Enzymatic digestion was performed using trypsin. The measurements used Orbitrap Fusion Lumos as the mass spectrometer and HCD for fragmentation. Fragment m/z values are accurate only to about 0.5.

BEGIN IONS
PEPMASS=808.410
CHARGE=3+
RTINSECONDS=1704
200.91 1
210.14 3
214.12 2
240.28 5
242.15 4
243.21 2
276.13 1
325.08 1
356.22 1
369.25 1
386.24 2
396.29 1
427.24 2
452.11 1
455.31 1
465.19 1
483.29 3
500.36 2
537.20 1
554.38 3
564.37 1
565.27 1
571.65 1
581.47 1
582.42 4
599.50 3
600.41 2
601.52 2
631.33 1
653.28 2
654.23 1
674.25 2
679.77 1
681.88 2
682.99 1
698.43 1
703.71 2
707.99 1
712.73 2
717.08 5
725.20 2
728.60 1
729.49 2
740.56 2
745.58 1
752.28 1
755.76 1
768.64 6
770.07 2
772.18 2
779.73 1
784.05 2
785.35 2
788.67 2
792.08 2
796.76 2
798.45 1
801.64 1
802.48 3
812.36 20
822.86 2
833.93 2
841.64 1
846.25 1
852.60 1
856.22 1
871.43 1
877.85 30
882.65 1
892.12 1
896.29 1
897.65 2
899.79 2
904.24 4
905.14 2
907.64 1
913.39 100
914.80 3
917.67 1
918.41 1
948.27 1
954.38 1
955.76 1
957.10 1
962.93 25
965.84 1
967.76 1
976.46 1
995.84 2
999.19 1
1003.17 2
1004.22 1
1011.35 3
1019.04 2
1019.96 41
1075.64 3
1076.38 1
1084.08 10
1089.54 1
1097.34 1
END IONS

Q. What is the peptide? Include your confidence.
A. {"GSLQNVAMSSSC[Carbamidomethyl]PRPISSLIYR": "99%"}

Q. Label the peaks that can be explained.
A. [(240.28, "b3-H2O+"), (483.29, "b5-NH3+"), (500.36, "b5+"), (582.42, "b6-NH3+"), (599.50, "b6+"), (725.20, "y12++"), (768.64, "y13++"), (802.48, "parent-H2O+++"), (812.36, "y14++"), (877.85, "y15++"), (913.39, "y16++"), (962.93, "y17++"), (1019.96, "y18++")]